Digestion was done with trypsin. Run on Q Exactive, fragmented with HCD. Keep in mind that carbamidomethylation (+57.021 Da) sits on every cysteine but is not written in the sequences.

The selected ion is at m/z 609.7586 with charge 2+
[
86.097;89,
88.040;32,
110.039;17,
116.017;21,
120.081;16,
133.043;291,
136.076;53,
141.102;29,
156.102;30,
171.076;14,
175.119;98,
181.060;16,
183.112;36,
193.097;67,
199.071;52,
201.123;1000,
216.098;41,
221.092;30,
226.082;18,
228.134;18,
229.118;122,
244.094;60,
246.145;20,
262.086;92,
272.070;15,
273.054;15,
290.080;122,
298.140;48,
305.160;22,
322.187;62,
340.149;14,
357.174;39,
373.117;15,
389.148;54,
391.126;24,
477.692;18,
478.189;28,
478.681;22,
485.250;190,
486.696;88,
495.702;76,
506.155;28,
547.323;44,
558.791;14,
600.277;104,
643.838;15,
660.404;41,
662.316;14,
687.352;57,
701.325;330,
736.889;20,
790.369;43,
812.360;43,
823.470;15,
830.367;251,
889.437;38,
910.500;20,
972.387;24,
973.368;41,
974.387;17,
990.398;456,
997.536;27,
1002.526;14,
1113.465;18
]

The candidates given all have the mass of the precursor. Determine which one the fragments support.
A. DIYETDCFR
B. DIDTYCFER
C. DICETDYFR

It's C: DICETDYFR.

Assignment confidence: high, 99%
Interpreted peaks:
175.119  y1
322.187  y2
485.250  y3
600.277  y4
701.325  y5
830.367  y6
990.398  y7
495.702  y7^2
229.118  b2
389.148  b3
305.160  y2-NH3
812.360  y6-H2O
972.387  y7-H2O
973.368  y7-NH3
486.696  y7-H2O^2
88.040  a1
201.123  a2
262.086  int CE-CO
272.070  int CE-H2O
290.080  int CE
373.117  int CET-H2O
391.126  int CET
506.155  int CETD
86.097  immonium L/I
120.081  immonium F
133.043  immonium C(cam)
136.076  immonium Y
Probable co-eluting peptide: NELVSGLNLVQDDKER [z=3] - b2 244.094, b3 357.174, y6 790.369, y7 889.437, y8 1002.526